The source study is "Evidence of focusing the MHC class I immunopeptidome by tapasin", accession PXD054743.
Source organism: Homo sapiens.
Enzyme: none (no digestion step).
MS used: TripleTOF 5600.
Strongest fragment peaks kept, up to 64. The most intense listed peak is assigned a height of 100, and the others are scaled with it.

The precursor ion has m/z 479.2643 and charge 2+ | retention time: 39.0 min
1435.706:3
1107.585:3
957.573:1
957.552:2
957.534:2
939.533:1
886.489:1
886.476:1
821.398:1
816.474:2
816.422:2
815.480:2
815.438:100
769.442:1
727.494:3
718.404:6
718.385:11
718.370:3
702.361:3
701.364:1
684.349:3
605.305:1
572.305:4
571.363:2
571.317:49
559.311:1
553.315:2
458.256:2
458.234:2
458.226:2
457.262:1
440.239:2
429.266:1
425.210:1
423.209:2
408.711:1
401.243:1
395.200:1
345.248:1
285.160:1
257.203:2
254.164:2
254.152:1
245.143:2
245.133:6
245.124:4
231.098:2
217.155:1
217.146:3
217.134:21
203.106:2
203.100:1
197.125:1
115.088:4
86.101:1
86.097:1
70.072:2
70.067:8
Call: AAPFPRGEL (98%)
Elemental formula: C44H68N12O12 | Backbone bonds with an ion: 4 of 8 | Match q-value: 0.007 | Source protein: Homeobox protein TGIF2 (TGIF2, Q9GZN2) | Residues: 143-151 | Organism: Homo sapiens | Neutral mass: 956.514 Da
Annotated peaks: 70.067 immonium P, 86.097 immonium L/I, 115.088 a2, 553.315 y5-H2O, 571.317 y5, 684.349 PFPRGE internal, 701.364 y6-NH3, 718.385 y6, 815.438 y7, 886.476 y8